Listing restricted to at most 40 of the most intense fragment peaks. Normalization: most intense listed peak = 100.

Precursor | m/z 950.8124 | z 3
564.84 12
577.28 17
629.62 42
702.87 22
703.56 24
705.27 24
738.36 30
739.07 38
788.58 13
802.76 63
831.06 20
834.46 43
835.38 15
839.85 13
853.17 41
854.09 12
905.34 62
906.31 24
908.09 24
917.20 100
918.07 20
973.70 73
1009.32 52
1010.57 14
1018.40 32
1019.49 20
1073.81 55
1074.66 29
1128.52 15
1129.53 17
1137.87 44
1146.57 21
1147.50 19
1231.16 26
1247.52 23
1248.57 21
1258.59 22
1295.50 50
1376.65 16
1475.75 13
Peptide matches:
1) [TMT6plex]-QRETEAALEFAQTQLAEQGEESR: 0.99
Molecular formula: C116[13C]4H193N34[15N]O45; Calculated mass: 2849.3994 Da; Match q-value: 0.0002; Species: Mus musculus; Order taken from the database: Q1-L8, G19-E21, S22-R23
Fragment ions: y5 577.28, y6 705.27, y7 834.46, y8 905.34, y9 1018.40, y10 1146.57, y11 1247.52, b8^2 564.84, b9^2 629.62, b10^2 702.87, b11 1475.75, b11^2 738.36, b12^2 802.76, b13^2 853.17, b14^2 917.20, b15^2 973.70, b16^2 1009.32, b17^2 1073.81, b18^2 1137.87, b21^2 1295.50, y14-H2O^2 788.58, b14-H2O^2 908.09, a10 1376.65, y10-NH3 or b18-NH3^2 1129.53, y7+i 835.38, y8+i 906.31, y9+i 1019.49, y10+i 1147.50, y11+i 1248.57

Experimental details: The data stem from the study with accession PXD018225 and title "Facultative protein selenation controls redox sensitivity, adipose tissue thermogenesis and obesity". Sample source (organism): Mus musculus. The digesting enzyme was trypsin. Instrument = LTQ Orbitrap Velos; fragmentation = CID. Fragment tolerance: 0.5 m/z.